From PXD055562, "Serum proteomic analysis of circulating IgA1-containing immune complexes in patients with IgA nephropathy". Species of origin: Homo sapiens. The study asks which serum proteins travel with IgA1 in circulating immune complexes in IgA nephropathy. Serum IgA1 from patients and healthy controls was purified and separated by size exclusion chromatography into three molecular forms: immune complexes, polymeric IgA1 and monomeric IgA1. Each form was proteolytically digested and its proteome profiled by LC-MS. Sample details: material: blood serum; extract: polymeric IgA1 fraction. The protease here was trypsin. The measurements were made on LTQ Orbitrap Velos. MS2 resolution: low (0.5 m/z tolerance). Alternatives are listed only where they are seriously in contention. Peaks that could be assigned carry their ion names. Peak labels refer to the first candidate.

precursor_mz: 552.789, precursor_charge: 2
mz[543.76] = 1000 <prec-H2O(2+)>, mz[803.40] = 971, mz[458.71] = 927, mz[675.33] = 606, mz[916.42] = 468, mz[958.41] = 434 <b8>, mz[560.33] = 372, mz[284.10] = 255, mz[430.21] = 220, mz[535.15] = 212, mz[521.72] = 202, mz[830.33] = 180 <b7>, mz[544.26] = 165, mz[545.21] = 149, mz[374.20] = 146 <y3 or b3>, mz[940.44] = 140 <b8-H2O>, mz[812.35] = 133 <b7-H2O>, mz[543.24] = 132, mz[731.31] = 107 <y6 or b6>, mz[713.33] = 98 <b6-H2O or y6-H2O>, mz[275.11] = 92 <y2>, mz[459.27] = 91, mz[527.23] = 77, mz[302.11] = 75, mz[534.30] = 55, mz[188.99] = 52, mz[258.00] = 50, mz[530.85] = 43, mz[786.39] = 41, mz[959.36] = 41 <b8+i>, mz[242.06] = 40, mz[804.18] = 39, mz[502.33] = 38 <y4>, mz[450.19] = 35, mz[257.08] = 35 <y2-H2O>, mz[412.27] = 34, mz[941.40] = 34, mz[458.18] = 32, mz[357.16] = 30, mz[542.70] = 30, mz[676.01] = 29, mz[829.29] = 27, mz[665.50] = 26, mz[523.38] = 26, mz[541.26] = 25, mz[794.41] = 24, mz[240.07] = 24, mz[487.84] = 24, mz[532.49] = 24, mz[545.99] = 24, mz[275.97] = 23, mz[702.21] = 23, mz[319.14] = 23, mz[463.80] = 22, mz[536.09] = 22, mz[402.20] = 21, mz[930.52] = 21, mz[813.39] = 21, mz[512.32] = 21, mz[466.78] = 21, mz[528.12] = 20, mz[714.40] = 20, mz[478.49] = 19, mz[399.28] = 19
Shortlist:
1. EFPNDQVKK, likely
Observed mass: 1103.563 Da